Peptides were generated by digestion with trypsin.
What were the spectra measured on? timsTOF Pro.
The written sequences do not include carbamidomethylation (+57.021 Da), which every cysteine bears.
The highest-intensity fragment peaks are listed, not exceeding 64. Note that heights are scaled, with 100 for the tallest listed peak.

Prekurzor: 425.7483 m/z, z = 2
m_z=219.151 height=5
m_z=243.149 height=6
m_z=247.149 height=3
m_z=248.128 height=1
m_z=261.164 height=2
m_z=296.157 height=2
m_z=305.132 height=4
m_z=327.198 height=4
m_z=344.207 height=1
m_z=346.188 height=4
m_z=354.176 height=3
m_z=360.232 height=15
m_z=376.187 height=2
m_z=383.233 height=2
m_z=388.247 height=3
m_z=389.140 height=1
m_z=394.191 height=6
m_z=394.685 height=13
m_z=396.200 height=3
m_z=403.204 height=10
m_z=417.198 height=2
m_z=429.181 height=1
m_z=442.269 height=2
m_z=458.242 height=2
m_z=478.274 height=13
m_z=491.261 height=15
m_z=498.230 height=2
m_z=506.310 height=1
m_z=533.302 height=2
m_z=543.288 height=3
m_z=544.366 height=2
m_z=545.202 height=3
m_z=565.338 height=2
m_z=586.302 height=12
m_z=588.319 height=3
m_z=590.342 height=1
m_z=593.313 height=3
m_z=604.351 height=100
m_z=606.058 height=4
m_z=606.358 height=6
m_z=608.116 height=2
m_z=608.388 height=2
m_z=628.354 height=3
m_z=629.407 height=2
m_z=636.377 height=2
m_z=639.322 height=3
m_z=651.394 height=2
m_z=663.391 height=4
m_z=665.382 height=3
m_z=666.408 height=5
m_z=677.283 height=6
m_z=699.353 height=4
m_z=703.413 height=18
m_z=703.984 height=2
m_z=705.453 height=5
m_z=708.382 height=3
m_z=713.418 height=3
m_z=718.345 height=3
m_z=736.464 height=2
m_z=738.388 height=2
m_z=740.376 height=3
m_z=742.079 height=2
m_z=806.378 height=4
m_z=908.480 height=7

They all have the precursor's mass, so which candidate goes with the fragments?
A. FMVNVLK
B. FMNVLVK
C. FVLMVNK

C, namely FVLMVNK. Per candidate, the matched b and y ions number 1 for A, 1 for B and 6 for C.

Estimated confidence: high
Peak annotations:
604.35 → y5
703.41 → y6
360.23 → b3
491.26 → b4
243.15 → y2-H2O
219.15 → a2
247.15 → b2
590.34 → b5